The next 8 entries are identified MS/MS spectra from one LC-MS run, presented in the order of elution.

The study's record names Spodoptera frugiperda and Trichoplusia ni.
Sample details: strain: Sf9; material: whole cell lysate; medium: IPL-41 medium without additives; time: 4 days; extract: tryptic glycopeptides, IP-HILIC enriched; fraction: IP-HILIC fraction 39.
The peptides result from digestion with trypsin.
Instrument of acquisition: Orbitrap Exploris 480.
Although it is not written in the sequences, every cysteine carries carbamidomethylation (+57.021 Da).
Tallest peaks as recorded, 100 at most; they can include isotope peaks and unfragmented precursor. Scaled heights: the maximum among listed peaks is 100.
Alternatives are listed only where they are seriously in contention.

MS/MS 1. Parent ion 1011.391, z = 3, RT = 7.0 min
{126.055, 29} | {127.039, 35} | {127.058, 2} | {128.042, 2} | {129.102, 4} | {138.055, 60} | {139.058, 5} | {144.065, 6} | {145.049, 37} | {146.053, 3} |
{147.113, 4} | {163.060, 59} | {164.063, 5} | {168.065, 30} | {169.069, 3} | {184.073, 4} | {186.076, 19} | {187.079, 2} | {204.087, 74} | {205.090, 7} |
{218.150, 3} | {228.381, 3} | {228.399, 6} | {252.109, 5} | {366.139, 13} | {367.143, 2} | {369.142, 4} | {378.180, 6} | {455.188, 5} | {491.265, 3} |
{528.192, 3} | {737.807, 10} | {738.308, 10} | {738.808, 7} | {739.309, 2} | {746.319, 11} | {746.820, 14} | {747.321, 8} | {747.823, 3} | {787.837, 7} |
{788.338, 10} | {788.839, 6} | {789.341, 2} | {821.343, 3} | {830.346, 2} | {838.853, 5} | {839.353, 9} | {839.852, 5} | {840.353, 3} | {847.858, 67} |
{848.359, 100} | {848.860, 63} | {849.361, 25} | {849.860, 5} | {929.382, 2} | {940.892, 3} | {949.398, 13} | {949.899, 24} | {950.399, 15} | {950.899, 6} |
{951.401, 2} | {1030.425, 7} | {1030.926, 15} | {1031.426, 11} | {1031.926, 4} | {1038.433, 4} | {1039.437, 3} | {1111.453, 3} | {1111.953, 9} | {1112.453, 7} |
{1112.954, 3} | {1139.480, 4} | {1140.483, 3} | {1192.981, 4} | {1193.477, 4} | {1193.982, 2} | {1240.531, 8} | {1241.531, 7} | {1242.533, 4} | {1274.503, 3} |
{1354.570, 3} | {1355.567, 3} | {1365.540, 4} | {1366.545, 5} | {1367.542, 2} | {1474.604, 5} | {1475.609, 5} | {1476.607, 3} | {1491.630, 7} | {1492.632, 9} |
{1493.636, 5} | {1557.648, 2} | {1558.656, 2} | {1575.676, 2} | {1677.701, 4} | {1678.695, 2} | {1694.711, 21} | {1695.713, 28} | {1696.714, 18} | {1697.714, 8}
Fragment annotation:
ion	m/z
y1-H2O	129.102
HexNAc fragment	138.055
HexNAc fragment isotope	139.058
HexNAc fragment	144.065
y1	147.113
HexNAc-2H2O	168.065
HexNAc-2H2O isotope	169.069
HexNAc-H2O	186.076
HexNAc-H2O isotope	187.079
HexNAc	204.087
HexNAc isotope	205.090
y2	218.150
b2	252.109
HexHexNAc	366.139
HexHexNAc isotope	367.143
y3	378.180
y4	491.265
Hex2HexNAc	528.192
Y0++	746.319
Y0++ isotope	746.820
Y0++ 2nd isotope	747.321
Y0++ 3rd isotope	747.823
Y1++	847.858
Y1++ isotope	848.359
Y1++ 2nd isotope	848.860
Y1++ 3rd isotope	849.361
Y2++	949.398
Y2++ isotope	949.899
Y2++ 2nd isotope	950.399
Y2++ 3rd isotope	950.899
Y3++	1030.425
Y3++ isotope	1030.926
Y3++ 2nd isotope	1031.426
Y3++ 3rd isotope	1031.926
y9	1038.433
y9 isotope	1039.437
Y4++	1111.453
y10	1139.480
y10 isotope	1140.483
y11	1240.531
y11 isotope	1241.531
y11 2nd isotope	1242.533
y12	1354.570
y12 isotope	1355.567
Y0	1491.630
Y0 isotope	1492.632
Y0 2nd isotope	1493.636
Y1	1694.711
Y1 isotope	1695.713
Y1 2nd isotope	1696.714
Y1 3rd isotope	1697.714
Likeliest peptide: HN[Glycan:HexNAc2Hex7]TTGSNCELCAK (confidence 90%)
Mods: an N-glycan of composition HexNAc2Hex7 on N2

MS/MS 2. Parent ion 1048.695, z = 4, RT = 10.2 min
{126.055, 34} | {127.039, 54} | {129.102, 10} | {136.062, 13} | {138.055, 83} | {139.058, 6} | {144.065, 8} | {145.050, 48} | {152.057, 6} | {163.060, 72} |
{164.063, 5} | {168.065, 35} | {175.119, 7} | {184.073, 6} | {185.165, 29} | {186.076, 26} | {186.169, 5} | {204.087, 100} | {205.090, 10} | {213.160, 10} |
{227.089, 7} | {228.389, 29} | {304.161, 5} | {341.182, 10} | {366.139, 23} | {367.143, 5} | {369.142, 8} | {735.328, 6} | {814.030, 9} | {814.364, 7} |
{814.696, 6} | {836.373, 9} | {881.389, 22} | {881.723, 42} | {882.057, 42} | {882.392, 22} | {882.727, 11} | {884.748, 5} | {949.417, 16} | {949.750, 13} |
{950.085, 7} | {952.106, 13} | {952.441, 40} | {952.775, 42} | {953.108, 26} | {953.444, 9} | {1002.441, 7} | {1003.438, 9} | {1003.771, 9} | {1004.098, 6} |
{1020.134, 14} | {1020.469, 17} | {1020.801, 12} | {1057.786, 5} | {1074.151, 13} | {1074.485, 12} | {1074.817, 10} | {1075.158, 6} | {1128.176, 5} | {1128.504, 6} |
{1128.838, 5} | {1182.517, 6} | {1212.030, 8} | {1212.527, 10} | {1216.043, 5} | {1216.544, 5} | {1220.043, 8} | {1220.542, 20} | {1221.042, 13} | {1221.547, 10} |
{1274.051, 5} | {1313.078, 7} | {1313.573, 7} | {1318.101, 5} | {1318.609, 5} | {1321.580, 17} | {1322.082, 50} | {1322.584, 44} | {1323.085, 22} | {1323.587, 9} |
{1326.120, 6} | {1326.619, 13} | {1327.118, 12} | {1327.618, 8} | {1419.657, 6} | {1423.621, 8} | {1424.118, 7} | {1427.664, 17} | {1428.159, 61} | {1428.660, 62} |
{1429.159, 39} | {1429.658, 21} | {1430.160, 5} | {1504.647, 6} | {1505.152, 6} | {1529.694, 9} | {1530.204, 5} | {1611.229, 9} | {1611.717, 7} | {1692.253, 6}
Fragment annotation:
ion	m/z
HexNAc fragment	138.055
HexNAc fragment isotope	139.058
HexNAc fragment	144.065
HexNAc-2H2O	168.065
y1	175.119
a2	185.165
HexNAc-H2O	186.076
a2 isotope	186.169
HexNAc	204.087
HexNAc isotope	205.090
b2	213.160
y2	304.161
int(PDK)	341.182
HexHexNAc	366.139
HexHexNAc isotope	367.143
y6	735.328
y7	836.373
Y1+++	952.106
Y1+++ isotope	952.441
Y1+++ 2nd isotope	952.775
Y1+++ 3rd isotope	953.108
y21++	1220.043
y21++ isotope	1220.542
y21++ 2nd isotope	1221.042
y21++ 3rd isotope	1221.547
Y0++	1326.120
Y0++ isotope	1326.619
Y0++ 2nd isotope	1327.118
Y0++ 3rd isotope	1327.618
Y1++	1427.664
Likeliest peptide: LVPDKQTTSEDEKTN[Glycan:HexNAc2Hex7]ETSQSEER (confidence 90%)
Mods: an N-glycan of composition HexNAc2Hex7 on N15

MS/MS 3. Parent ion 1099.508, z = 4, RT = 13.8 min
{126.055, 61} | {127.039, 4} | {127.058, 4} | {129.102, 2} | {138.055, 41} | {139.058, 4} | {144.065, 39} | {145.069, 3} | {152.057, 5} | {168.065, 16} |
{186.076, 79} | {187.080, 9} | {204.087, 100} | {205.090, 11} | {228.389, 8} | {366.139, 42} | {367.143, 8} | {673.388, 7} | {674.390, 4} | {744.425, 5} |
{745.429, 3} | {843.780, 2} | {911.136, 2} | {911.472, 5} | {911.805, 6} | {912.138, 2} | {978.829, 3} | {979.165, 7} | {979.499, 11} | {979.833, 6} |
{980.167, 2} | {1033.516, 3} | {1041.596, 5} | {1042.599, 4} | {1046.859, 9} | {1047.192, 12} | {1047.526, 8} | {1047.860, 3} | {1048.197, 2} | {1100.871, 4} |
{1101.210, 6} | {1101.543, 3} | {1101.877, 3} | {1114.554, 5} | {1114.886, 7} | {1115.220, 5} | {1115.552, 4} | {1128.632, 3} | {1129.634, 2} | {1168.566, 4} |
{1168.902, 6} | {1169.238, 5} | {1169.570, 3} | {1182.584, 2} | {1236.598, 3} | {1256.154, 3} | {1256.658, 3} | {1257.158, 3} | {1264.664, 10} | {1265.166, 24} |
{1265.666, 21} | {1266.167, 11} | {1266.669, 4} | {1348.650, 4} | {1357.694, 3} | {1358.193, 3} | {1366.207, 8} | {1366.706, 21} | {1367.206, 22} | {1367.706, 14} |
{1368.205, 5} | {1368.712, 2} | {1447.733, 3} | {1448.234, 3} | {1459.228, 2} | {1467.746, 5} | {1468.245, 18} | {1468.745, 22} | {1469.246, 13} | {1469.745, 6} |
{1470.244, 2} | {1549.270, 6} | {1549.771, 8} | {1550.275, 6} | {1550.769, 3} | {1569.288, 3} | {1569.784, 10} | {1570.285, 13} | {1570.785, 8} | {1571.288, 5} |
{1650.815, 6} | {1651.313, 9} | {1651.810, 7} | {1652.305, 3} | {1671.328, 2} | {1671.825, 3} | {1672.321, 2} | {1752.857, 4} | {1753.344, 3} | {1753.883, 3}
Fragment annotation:
ion	m/z
y1-H2O	129.102
HexNAc fragment	138.055
HexNAc fragment isotope	139.058
HexNAc fragment	144.065
HexNAc fragment isotope	145.069
HexNAc-2H2O	168.065
HexNAc-H2O	186.076
HexNAc-H2O isotope	187.080
HexNAc	204.087
HexNAc isotope	205.090
HexHexNAc	366.139
HexHexNAc isotope	367.143
y6	673.388
y6 isotope	674.390
y7	744.425
y7 isotope	745.429
Y1+++	911.136
Y1+++ isotope	911.472
Y1+++ 2nd isotope	911.805
Y1+++ 3rd isotope	912.138
Y2+++	978.829
Y2+++ isotope	979.165
Y2+++ 2nd isotope	979.499
Y2+++ 3rd isotope	979.833
y10	1041.596
y10 isotope	1042.599
y11	1128.632
y11 isotope	1129.634
Y0++	1264.664
Y0++ isotope	1265.166
Y0++ 2nd isotope	1265.666
Y0++ 3rd isotope	1266.167
Y1++	1366.207
Y1++ isotope	1366.706
Y1++ 2nd isotope	1367.206
Y1++ 3rd isotope	1367.706
Y2++	1467.746
Likeliest peptide: KNETTTTPKADNVSPTVAPTVQTK, carrying an N-glycan of composition HexNAc6Hex4 (+1866.688 Da) at an undetermined site (confidence 90%)

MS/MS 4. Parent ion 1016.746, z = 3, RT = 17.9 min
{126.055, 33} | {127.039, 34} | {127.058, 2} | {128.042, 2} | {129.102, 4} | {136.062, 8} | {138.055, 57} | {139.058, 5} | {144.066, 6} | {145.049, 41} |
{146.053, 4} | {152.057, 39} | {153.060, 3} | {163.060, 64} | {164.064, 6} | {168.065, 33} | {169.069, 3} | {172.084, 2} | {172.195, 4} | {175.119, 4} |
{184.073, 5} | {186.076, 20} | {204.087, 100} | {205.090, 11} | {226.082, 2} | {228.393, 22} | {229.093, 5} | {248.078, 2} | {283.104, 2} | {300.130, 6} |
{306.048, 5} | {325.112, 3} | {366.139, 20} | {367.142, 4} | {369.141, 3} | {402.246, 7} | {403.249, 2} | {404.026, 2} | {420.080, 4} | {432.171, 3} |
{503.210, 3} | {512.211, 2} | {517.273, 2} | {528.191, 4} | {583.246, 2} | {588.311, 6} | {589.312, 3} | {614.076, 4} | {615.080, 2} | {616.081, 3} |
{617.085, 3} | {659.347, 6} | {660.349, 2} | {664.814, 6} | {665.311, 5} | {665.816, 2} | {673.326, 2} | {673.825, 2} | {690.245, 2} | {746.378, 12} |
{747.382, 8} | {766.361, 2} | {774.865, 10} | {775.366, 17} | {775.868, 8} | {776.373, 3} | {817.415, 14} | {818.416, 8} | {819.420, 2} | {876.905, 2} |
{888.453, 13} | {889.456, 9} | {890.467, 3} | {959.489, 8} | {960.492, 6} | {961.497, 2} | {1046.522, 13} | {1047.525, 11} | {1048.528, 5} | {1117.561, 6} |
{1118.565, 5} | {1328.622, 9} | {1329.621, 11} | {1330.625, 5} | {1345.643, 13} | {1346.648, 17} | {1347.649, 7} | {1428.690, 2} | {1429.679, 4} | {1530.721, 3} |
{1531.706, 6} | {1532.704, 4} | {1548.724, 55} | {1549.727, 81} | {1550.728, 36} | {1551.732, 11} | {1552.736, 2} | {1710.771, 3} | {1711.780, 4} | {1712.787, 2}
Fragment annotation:
ion	m/z
HexNAc fragment	138.055
HexNAc fragment isotope	139.058
HexNAc fragment	144.066
HexNAc-2H2O	168.065
HexNAc-2H2O isotope	169.069
y1	175.119
HexNAc-H2O	186.076
HexNAc	204.087
HexNAc isotope	205.090
b2	229.093
b3-NH3	283.104
b3	300.130
HexHexNAc	366.139
HexHexNAc isotope	367.142
y3	402.246
y3 isotope	403.249
b6-NH3	512.211
y4	517.273
Hex2HexNAc	528.191
b7-NH3	583.246
y5	588.311
y5 isotope	589.312
y6	659.347
y6 isotope	660.349
Y0++	673.326
Y0++ isotope	673.825
y7	746.378
y7 isotope	747.382
Y1++	774.865
Y1++ isotope	775.366
Y1++ 2nd isotope	775.868
Y1++ 3rd isotope	776.373
y8	817.415
y8 isotope	818.416
y8 2nd isotope	819.420
y9	888.453
y9 isotope	889.456
y9 2nd isotope	890.467
y10	959.489
y10 isotope	960.492
y10 2nd isotope	961.497
y11	1046.522
y11 isotope	1047.525
y11 2nd isotope	1048.528
y12	1117.561
y12 isotope	1118.565
Y0	1345.643
Y0 isotope	1346.648
Y0 2nd isotope	1347.649
Y1	1548.724
Y1 isotope	1549.727
Y1 2nd isotope	1550.728
Y1 3rd isotope	1551.732
Likeliest peptide: NN[Glycan:HexNAc2Hex8]ASAAASAADNLR (confidence 90%)
Mods: an N-glycan of composition HexNAc2Hex8 on N2

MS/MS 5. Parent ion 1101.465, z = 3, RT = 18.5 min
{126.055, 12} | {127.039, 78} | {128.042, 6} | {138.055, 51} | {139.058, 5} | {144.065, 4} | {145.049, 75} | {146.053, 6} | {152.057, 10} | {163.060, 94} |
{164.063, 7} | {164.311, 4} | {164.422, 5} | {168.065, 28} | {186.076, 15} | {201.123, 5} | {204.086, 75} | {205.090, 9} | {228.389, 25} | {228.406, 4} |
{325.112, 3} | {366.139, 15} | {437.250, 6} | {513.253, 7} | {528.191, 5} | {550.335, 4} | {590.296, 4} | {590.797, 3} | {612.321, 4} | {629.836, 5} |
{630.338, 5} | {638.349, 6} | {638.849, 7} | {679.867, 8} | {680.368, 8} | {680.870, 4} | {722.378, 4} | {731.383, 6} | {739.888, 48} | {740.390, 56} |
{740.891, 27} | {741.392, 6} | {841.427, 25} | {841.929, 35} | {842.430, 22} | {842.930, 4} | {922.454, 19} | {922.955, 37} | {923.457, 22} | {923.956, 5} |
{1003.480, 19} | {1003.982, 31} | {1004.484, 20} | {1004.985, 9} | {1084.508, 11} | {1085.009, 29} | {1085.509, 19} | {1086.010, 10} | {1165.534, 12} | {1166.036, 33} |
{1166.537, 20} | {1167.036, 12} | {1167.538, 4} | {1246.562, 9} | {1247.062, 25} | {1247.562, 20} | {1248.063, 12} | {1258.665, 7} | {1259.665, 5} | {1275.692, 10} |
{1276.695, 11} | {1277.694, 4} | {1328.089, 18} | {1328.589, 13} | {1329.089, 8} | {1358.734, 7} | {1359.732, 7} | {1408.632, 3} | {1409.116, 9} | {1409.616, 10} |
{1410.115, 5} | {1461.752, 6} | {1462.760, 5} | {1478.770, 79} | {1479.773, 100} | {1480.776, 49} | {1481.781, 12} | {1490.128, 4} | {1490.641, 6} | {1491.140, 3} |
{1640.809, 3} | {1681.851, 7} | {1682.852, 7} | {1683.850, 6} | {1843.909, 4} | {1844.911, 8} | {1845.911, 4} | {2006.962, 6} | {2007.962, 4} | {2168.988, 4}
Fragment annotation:
ion	m/z
HexNAc fragment	138.055
HexNAc fragment isotope	139.058
HexNAc fragment	144.065
HexNAc-2H2O	168.065
HexNAc-H2O	186.076
b2	201.123
HexNAc	204.086
HexNAc isotope	205.090
HexHexNAc	366.139
b4	437.250
y4	513.253
Hex2HexNAc	528.191
b5	550.335
y5	612.321
Y0++	638.349
Y0++ isotope	638.849
Y1++	739.888
Y1++ isotope	740.390
Y1++ 2nd isotope	740.891
Y1++ 3rd isotope	741.392
Y2++	841.427
Y2++ isotope	841.929
Y2++ 2nd isotope	842.430
Y2++ 3rd isotope	842.930
Y3++	922.454
Y3++ isotope	922.955
Y3++ 2nd isotope	923.457
Y3++ 3rd isotope	923.956
Y4++	1003.480
Y4++ isotope	1003.982
Y4++ 2nd isotope	1004.484
Y4++ 3rd isotope	1004.985
Y5++	1084.508
Y0	1275.692
Y0 isotope	1276.695
Y0 2nd isotope	1277.694
Y1	1478.770
Y1 isotope	1479.773
Y1 2nd isotope	1480.776
Y1 3rd isotope	1481.781
Y2	1681.851
Y2 isotope	1682.852
Y2 2nd isotope	1683.850
Y3	1843.909
Y3 isotope	1844.911
Y3 2nd isotope	1845.911
Likeliest peptide: SLVHLN[Glycan:HexNAc2Hex10]VSHNR (confidence 90%)
Mods: an N-glycan of composition HexNAc2Hex10 on N6 | Source protein: SFRICE_018658 (SFRICE_018658, A0A2H1WDY9) | Position in protein: 1038-1048 | Protein's organism: Spodoptera frugiperda

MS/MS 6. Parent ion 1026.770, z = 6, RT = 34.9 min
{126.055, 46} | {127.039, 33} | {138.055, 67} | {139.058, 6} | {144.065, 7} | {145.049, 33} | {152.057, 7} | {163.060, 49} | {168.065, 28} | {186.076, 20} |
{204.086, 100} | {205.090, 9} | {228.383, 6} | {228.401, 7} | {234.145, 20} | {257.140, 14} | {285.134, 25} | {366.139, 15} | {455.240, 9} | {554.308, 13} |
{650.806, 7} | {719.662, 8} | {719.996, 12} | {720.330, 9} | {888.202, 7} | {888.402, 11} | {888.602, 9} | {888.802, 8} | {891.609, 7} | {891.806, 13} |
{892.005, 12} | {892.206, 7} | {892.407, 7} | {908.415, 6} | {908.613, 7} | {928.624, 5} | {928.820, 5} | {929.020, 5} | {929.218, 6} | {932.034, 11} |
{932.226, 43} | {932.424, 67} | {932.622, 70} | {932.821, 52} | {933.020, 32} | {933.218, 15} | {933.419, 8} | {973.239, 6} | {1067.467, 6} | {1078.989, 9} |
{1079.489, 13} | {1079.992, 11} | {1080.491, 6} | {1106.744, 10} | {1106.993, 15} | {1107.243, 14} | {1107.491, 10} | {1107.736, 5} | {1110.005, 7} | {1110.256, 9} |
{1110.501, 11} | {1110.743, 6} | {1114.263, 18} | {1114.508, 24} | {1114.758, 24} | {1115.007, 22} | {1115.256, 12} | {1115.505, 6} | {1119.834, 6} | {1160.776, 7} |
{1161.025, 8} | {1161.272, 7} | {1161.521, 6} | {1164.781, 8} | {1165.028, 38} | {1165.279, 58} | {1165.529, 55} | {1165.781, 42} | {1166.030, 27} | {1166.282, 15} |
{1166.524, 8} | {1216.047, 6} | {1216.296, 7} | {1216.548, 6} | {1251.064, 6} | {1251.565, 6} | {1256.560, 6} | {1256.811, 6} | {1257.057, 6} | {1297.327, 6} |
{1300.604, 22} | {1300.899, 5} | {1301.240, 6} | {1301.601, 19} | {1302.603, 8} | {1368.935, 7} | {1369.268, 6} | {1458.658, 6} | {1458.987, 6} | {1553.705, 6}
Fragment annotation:
ion	m/z
HexNAc fragment	138.055
HexNAc fragment isotope	139.058
HexNAc fragment	144.065
HexNAc-2H2O	168.065
HexNAc-H2O	186.076
HexNAc	204.086
HexNAc isotope	205.090
y2	234.145
a2	257.140
b2	285.134
HexHexNAc	366.139
b4	455.240
b5	554.308
y12++	650.806
y19+++	719.662
y19+++ isotope	719.996
y19+++ 2nd isotope	720.330
y19++	1078.989
y19++ isotope	1079.489
y19++ 2nd isotope	1079.992
y19++ 3rd isotope	1080.491
Y1++++	1164.781
Y1++++ isotope	1165.028
Y1++++ 2nd isotope	1165.279
Y1++++ 3rd isotope	1165.529
y12	1300.604
y12 isotope	1301.601
y12 2nd isotope	1302.603
Likeliest peptide: HFGLVSGGSYN[Glycan:HexNAc2Hex8]SSQGCRPYEIPPCEHHVPGNRVPCNGDSK (confidence 90%)
Mods: an N-glycan of composition HexNAc2Hex8 on N11 | Source protein: Cathepsin B-like (LOC118264335, A0A9R0CXK9) | Position in protein: 170-209 | Protein's organism: Spodoptera frugiperda

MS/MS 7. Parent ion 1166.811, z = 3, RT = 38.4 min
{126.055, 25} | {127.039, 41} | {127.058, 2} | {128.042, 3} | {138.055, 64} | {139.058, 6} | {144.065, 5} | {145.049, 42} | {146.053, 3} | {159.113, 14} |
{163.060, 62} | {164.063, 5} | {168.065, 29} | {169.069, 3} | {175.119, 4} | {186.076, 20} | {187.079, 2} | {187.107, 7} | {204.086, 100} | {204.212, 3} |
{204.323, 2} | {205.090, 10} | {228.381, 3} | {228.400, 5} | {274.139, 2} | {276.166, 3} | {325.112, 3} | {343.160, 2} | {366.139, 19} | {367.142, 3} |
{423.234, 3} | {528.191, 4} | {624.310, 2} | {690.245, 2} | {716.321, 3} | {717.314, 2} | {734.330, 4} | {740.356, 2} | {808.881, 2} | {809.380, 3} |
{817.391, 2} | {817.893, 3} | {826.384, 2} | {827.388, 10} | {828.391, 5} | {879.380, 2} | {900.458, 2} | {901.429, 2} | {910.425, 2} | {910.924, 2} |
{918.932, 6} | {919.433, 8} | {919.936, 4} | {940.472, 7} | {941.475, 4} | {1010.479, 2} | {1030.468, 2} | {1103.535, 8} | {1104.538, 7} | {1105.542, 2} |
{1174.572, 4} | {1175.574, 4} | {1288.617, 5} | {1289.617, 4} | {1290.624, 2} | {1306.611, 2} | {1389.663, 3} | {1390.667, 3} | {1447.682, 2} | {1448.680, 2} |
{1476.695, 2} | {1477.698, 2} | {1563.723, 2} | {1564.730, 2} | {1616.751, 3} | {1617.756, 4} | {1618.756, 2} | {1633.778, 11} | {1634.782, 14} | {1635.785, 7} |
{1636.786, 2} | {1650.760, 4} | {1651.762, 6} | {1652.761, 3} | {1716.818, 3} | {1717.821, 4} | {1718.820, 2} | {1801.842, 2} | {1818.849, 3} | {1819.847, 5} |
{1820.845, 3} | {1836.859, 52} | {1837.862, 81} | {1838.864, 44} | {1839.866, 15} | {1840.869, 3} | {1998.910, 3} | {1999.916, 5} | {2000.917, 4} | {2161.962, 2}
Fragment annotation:
ion	m/z
HexNAc fragment	138.055
HexNAc fragment isotope	139.058
HexNAc fragment	144.065
a2	159.113
HexNAc-2H2O	168.065
HexNAc-2H2O isotope	169.069
y1	175.119
HexNAc-H2O	186.076
HexNAc-H2O isotope	187.079
b2	187.107
HexNAc	204.086
HexNAc isotope	205.090
b3	274.139
y2	276.166
b4-H2O	343.160
HexHexNAc	366.139
HexHexNAc isotope	367.142
y3	423.234
Hex2HexNAc	528.191
y5	624.310
b8-H2O	716.321
b8	734.330
Y0++	817.391
Y0++ isotope	817.893
b9-H2O	879.380
y7	900.458
Y1++	918.932
Y1++ isotope	919.433
Y1++ 2nd isotope	919.936
b10	1010.479
y13	1447.682
y13 isotope	1448.680
Y0	1633.778
Y0 isotope	1634.782
Y0 2nd isotope	1635.785
Y0 3rd isotope	1636.786
Y1	1836.859
Y1 isotope	1837.862
Y1 2nd isotope	1838.864
Y1 3rd isotope	1839.866
Likeliest peptide: SVSSSTNAYISN[Glycan:HexNAc2Hex9]FTR (confidence 90%)
Mods: an N-glycan of composition HexNAc2Hex9 on N12

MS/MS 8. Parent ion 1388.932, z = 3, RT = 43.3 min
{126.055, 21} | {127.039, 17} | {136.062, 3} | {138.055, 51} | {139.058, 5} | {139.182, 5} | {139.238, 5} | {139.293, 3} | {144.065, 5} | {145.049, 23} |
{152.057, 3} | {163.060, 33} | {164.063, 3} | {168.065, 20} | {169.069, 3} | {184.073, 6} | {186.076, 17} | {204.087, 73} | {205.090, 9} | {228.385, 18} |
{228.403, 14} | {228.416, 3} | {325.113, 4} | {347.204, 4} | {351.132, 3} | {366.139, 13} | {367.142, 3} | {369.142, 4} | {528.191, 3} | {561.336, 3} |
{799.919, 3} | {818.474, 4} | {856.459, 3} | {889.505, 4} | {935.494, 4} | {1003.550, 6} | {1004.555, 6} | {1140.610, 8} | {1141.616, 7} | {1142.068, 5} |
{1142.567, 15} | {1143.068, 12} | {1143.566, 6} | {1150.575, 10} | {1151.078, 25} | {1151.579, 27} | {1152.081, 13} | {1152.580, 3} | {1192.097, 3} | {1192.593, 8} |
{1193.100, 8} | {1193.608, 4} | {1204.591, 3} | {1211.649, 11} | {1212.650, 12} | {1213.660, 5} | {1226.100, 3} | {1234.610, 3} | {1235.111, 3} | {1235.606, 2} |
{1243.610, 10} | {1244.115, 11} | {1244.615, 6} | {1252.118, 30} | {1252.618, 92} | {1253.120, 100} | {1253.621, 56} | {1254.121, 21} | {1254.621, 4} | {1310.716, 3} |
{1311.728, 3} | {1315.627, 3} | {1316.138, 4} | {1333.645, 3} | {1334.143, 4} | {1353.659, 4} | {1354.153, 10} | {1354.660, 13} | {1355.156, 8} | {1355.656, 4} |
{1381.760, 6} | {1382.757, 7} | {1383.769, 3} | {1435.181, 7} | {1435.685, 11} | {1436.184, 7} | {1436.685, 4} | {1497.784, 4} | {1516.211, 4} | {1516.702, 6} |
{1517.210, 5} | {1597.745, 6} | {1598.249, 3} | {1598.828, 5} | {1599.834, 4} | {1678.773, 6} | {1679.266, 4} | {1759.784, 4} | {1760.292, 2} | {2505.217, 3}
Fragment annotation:
ion	m/z
HexNAc fragment	138.055
HexNAc fragment isotope	139.058
HexNAc fragment	144.065
HexNAc-2H2O	168.065
HexNAc-2H2O isotope	169.069
HexNAc-H2O	186.076
HexNAc	204.087
HexNAc isotope	205.090
y3	347.204
HexHexNAc	366.139
HexHexNAc isotope	367.142
Hex2HexNAc	528.191
y5	561.336
y8	818.474
y9	889.505
y10	1003.550
y10 isotope	1004.555
y11	1140.610
y11 isotope	1141.616
Y0++	1150.575
Y0++ isotope	1151.078
Y0++ 2nd isotope	1151.579
Y0++ 3rd isotope	1152.081
y12	1211.649
y12 isotope	1212.650
y12 2nd isotope	1213.660
Y1++	1252.118
y13	1310.716
y13 isotope	1311.728
Y2++	1353.659
Y2++ isotope	1354.153
Y2++ 2nd isotope	1354.660
Y2++ 3rd isotope	1355.156
y14	1381.760
y14 isotope	1382.757
y14 2nd isotope	1383.769
Likeliest peptide: STENGTLTDAVAHNAGSLTITAR, glycosylated (about 1865 Da of glycan, composition uncertain) (confidence 90%)